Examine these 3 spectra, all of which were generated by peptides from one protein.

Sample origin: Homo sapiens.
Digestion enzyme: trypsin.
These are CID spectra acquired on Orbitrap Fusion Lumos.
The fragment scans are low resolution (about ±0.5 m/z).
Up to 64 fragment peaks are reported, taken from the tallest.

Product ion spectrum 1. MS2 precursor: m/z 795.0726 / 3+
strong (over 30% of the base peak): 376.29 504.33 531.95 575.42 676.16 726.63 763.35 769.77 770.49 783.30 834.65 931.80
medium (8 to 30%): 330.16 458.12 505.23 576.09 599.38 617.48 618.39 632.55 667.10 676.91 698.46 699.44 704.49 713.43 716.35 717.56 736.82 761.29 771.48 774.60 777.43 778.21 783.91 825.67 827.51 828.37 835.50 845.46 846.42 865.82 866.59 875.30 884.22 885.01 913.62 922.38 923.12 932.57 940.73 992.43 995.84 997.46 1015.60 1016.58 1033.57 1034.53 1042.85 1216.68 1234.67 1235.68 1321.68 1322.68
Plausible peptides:
#1 VSITSEVESTSNSPSSSSLQK(+229.16), almost certain
Assignments: 376.29 y1; 504.33 y2; 505.23 y2 M+1; 531.95 y8++; 575.42 y9++; 599.38 b6-H2O or y3-H2O; 617.48 y3; 618.39 y3 M+1; 632.55 y10++; 676.16 y11++; 698.46 b7-H2O; 704.49 y4; 716.35 b7; 717.56 y12-H2O++; 726.63 y12++; 769.77 y13++; 827.51 b8-H2O; 828.37 b8-H2O M+1; 834.65 y14++; 845.46 b8; 846.42 b8 M+1; 884.22 y15++ or b18++; 931.80 b19-H2O++; 940.73 b19++; 1033.57 b10; 1042.85 y18++; 1234.67 b12; 1235.68 b12 M+1; 1321.68 b13

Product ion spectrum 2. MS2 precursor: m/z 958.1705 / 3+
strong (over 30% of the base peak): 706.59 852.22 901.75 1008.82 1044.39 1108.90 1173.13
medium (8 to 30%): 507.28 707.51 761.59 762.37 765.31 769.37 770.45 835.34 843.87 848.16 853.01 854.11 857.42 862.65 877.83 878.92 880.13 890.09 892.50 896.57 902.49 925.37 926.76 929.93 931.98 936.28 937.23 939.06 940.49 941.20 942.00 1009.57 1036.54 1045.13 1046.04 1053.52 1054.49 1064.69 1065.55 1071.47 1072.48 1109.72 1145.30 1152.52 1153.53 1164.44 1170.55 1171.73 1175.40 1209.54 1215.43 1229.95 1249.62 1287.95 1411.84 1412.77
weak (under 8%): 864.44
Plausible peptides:
#1 VSLDNQEATIVYQPHLISVEEMK(+229.16), almost certain
Assignments: 507.28 y2; 706.59 y10++; 765.31 y4; 769.37 b7-NH3; 770.45 y11++; 852.22 y12++; 857.42 b8; 864.44 y5; 901.75 y13++; 925.37 y22+++; 940.49 b9-H2O; 1008.82 y15++; 1044.39 y16++; 1053.52 b10-H2O; 1054.49 b10-H2O M+1; 1064.69 y7; 1065.55 y7 M+1; 1071.47 b10; 1108.90 y17++; 1170.55 b11; 1171.73 b11 M+1; 1229.95 y19++; 1411.84 y10; 1412.77 y10 M+1

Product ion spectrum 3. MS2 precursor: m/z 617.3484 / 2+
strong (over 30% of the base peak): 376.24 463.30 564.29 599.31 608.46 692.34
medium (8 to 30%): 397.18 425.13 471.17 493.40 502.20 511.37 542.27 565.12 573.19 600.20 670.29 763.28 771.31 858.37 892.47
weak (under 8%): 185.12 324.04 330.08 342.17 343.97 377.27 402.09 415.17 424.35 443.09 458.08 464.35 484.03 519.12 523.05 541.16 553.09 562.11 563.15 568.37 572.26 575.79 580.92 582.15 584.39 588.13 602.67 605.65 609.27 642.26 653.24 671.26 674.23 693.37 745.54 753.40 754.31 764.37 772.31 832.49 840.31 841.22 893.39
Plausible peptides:
#1 LVEEAQTSK(+229.16), almost certain
Assignments: 185.12 a2; 324.04 b3-H2O; 342.17 b3; 376.24 y1; 377.27 y1 M+1; 463.30 y2; 464.35 y2 M+1; 471.17 b4; 502.20 y7-H2O++; 511.37 y7++; 542.27 b5; 564.29 y3; 565.12 y3 M+1; 608.46 p-H2O++; 642.26 a6; 653.24 b6-NH3; 670.29 b6; 671.26 b6 M+1; 692.34 y4; 693.37 y4 M+1; 753.40 b7-H2O; 763.28 y5; 764.37 y5 M+1; 771.31 b7; 772.31 b7 M+1; 840.31 b8-H2O; 841.22 b8-H2O M+1; 858.37 b8; 892.47 y6; 893.39 y6 M+1

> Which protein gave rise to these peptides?
Copper-transporting ATPase 1 (ATP7A, Q04656).

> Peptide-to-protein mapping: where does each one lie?
VSLDNQEATIVYQPHLISVEEMK (204-226), VSITSEVESTSNSPSSSSLQK (345-365), LVEEAQTSK (919-927).

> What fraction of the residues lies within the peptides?
The sequence coverage is 53 of 1500 residues, equal to 4%.